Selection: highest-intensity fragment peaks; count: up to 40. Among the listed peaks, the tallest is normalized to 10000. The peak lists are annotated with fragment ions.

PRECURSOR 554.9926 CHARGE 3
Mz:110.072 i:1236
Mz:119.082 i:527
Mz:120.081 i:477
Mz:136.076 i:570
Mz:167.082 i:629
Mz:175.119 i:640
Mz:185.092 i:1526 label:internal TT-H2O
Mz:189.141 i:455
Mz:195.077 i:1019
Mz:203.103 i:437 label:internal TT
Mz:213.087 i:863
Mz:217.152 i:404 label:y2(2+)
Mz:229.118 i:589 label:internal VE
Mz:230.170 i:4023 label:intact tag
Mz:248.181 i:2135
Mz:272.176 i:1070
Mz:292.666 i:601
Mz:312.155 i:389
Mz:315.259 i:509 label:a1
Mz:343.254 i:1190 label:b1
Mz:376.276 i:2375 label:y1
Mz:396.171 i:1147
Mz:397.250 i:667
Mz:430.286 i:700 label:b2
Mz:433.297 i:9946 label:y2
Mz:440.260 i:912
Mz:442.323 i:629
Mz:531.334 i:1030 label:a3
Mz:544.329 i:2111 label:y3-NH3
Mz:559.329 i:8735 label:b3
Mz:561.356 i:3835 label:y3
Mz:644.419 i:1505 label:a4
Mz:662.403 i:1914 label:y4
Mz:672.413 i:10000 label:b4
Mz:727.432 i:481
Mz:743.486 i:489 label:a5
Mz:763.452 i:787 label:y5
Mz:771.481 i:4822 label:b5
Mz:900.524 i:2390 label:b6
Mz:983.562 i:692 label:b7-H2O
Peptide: [TMT6plex]-LSEIVETTQGK[TMT6plex]
How sure: 0.99
PTMs: a TMT 6/10/11-plex tag on the N-terminus and a TMT 6/10/11-plex tag on K11
Formula: C67[13C]8H129N15[15N]2O24
Monoisotopic mass: 1661.9605 Da
Share of listed intensity explained: 81%
Cleavages seen: 10 of 10
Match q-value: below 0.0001
Measured neutral mass: 1661.956 Da
Residues whose order the peaks leave open: none

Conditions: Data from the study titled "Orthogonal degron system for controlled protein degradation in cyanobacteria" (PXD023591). Sampled organism(s): Synechococcus elongatus PCC 7942 = FACHB-805. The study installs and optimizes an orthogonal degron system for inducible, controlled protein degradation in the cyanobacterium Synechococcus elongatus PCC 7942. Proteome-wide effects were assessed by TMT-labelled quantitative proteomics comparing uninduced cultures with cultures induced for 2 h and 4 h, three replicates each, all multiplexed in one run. The peptides come from proteins digested with trypsin.